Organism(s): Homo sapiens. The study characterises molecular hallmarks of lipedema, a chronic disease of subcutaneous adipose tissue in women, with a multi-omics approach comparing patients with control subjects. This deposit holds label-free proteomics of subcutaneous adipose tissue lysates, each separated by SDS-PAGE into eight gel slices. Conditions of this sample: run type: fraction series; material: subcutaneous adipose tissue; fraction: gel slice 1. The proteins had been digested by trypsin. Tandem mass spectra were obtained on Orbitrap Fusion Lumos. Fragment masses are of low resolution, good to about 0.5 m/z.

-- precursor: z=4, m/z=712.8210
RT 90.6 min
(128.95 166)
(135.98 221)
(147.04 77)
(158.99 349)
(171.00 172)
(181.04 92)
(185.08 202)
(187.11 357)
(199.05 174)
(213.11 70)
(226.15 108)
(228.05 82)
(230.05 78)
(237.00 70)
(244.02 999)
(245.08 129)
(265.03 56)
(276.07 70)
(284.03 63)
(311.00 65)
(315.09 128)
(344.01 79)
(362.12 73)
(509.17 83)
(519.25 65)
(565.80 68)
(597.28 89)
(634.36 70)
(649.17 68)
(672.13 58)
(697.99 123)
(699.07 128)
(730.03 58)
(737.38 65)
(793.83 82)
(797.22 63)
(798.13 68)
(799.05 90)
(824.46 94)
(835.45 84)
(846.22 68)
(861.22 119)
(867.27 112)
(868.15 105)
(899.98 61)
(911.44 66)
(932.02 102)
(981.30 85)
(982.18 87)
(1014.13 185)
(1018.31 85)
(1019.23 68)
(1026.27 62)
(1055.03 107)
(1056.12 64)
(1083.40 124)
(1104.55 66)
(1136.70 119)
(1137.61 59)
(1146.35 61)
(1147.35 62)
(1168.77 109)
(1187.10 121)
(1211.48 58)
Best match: DAGAPTYM(ox)YEFQYRPSFSSDM(ox)KPK
Certainty: 99%
Modifications: oxidation on M8 and oxidation on M21 | Molecular formula: C127H182N30O41S2 | Theoretical neutral mass: 2847.2520 Da | Mass error: +1.0 ppm | Matched intensity: 41% | Cleavages seen: 10 of 23 | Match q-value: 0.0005 | Protein: Liver carboxylesterase 1 (CES1, P23141) | Residues: 439-462 | Species: Homo sapiens
Annotation: 128.95 y_1-H2O; 135.98 Y immonium; 147.04 y_1; 158.99 a_2; 187.11 b_2; 226.15 y_2-H2O or b_3-H2O; 244.02 y_2 or b_3; 315.09 b_4; 519.25 y_4; 634.36 y_5; 730.03 y_12++; 793.83 y_13++; 867.27 y_14++; 932.02 y_15++; 1168.77 y_18++